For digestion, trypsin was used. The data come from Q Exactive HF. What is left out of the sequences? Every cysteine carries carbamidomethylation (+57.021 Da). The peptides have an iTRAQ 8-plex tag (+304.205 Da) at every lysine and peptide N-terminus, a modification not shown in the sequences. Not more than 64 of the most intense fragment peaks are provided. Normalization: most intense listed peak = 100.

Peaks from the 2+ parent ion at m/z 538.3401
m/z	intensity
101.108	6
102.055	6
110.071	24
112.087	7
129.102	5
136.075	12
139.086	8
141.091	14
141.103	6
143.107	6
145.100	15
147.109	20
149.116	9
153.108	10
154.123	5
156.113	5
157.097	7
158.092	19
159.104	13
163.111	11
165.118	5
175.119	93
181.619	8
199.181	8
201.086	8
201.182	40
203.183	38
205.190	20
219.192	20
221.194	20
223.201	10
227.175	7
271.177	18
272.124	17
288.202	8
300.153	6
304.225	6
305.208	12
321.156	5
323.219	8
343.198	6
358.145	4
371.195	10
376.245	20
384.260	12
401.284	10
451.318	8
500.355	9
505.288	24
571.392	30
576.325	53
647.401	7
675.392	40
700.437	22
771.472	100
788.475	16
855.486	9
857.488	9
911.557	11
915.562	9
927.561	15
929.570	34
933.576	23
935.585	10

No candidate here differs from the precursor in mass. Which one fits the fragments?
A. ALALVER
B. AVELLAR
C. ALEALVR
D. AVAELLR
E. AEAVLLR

E, sequence AEAVLLR.

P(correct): 0.99
What each peak is: 175.12 = y1, 576.33 = b3, 675.39 = b4, 571.39 = y5, 505.29 = b2, 700.44 = y6, 376.25 = b1, 158.09 = y1-NH3, 271.18 = y2-NH3, 788.48 = b5, 305.21 = intact tag, 384.26 = y3-NH3, 401.28 = y3, 500.36 = y4, 288.20 = y2, 112.09 = immonium R-NH3, 647.40 = a4, 300.15 = int(EAV), 102.06 = immonium E